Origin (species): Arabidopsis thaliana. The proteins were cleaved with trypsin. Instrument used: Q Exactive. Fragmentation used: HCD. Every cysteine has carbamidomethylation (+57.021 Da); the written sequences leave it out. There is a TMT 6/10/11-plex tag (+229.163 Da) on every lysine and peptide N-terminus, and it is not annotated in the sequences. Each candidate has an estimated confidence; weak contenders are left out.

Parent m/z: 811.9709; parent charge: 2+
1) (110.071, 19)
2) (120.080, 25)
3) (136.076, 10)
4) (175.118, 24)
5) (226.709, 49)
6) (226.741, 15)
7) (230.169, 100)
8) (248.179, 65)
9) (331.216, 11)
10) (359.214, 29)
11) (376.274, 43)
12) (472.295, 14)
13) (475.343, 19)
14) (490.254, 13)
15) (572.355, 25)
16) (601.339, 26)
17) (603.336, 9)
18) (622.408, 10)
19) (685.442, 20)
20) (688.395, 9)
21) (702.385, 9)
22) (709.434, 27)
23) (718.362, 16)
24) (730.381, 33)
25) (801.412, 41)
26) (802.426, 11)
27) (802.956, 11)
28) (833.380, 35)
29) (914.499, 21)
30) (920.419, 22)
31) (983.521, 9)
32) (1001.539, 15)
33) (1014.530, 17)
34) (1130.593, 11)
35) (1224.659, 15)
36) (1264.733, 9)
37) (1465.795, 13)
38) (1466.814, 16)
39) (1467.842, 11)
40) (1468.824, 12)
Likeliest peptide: ELEEAISFVK (0.99)
Formula: C69[13C]8H125N13[15N]2O22
Calculated mass: 1621.9333 Da
Error: -3.7 ppm
Intensity explained: 53%
Backbone bonds with an ion: 9 of 9
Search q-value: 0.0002
Order not shown by the fragments: none
Annotation:
1) (110.071, 19) [?]
2) (120.080, 25) [imm(F)]
3) (136.076, 10) [?]
4) (175.118, 24) [?]
5) (226.709, 49) [?]
6) (226.741, 15) [?]
7) (230.169, 100) [tag ion]
8) (248.179, 65) [?]
9) (331.216, 11) [a1]
10) (359.214, 29) [b1]
11) (376.274, 43) [y1]
12) (472.295, 14) [b2]
13) (475.343, 19) [y2]
14) (490.254, 13) [?]
15) (572.355, 25) [?]
16) (601.339, 26) [b3]
17) (603.336, 9) [?]
18) (622.408, 10) [y3]
19) (685.442, 20) [?]
20) (688.395, 9) [?]
21) (702.385, 9) [a4]
22) (709.434, 27) [y4]
23) (718.362, 16) [?]
24) (730.381, 33) [b4]
25) (801.412, 41) [b5]
26) (802.426, 11) [b5 iso1]
27) (802.956, 11) [p-H2O++]
28) (833.380, 35) [?]
29) (914.499, 21) [b6]
30) (920.419, 22) [?]
31) (983.521, 9) [b7-H2O]
32) (1001.539, 15) [b7]
33) (1014.530, 17) [?]
34) (1130.593, 11) [b8-H2O]
35) (1224.659, 15) [?]
36) (1264.733, 9) [y9]
37) (1465.795, 13) [?]
38) (1466.814, 16) [?]
39) (1467.842, 11) [?]
40) (1468.824, 12) [?]
Likely interfering peptide: MEIDDSIGM[+15.9949]SGEGVKPLPNDITDALR, charge 4, m/z 812.67; its peaks: y1 175.118, b2 490.254, b3 603.336, y6 688.395, b4 718.362, b5 833.380, b6 920.419, y9 1014.530, y11 1224.659